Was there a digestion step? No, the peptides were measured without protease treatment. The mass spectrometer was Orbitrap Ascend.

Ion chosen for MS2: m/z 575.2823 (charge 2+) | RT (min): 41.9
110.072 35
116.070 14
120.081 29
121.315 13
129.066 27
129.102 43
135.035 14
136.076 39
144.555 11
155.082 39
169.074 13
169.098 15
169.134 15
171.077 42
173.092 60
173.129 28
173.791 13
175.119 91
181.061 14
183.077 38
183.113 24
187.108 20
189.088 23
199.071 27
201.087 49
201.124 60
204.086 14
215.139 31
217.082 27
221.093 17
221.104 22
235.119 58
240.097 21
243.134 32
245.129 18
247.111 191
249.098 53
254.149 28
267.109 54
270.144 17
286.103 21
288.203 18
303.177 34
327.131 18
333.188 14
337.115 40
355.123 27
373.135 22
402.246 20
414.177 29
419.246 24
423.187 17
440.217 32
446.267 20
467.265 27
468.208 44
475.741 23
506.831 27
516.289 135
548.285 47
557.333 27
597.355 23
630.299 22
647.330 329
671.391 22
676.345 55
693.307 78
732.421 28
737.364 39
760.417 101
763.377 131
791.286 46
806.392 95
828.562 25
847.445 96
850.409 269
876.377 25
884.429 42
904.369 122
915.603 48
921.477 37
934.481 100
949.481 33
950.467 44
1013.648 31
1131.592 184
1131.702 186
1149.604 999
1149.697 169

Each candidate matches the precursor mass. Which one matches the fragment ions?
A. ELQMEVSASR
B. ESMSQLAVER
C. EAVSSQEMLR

C - EAVSSQEMLR.

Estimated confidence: 99%
Fragment annotation:
173.092	a(2)
175.119	y(1)
183.077	b(2)-18
201.087	b(2)
288.203	y(2)
419.246	y(3)
548.285	y(4)
676.345	y(5)
763.377	y(6)
850.409	y(7)
949.481	y(8)
Probable second peptide in the scan: ESSSLMNVQR (2+), giving b(2) 217.082, y(2) 303.177, y(3) 402.246, y(4) 516.289, y(5) 647.330, y(6) 760.417, y(7) 847.445, y(8) 934.481